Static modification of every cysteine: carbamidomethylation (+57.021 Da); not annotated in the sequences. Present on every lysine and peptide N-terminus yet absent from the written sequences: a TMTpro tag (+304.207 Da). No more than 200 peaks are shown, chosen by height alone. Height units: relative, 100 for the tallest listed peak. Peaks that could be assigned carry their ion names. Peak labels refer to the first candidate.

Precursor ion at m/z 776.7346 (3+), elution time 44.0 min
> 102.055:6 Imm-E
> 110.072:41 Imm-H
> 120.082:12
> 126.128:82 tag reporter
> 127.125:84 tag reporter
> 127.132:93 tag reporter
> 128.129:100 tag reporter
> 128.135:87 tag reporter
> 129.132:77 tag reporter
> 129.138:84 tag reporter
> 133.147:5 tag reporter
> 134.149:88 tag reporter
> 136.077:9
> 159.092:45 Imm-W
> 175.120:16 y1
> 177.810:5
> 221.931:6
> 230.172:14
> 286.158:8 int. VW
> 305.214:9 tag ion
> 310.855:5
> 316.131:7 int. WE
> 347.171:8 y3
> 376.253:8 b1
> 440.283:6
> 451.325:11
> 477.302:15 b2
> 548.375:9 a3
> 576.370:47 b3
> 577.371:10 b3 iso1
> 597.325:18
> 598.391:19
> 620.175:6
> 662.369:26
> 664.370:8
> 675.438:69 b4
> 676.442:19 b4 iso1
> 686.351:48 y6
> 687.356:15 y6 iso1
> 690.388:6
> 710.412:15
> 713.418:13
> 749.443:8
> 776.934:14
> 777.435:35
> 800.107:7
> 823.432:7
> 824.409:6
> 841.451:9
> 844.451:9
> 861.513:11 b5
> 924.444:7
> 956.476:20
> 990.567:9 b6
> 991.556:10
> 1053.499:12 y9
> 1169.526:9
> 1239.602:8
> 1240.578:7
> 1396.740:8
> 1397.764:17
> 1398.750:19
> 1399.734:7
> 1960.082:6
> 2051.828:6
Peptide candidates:
1) ATVVWEVADETHPLEGDR	very high
Mods: only the fixed ones | Molecular formula: C96[13C]7H159N25[15N]2O34 | Mass error: +4.4 ppm | Intensity explained: 74% | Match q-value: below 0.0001 | Species: Mus musculus | Precursor neutral mass: 2327.182 Da | Stretches of unproven order: V7-D9, E10-H12, P13-E15, G16-D17

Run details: Biological source: Mus musculus. Sample conditions: material: medial prefrontal cortex. Peptides were produced with trypsin as the protease. The measurements were made on Orbitrap Fusion Lumos.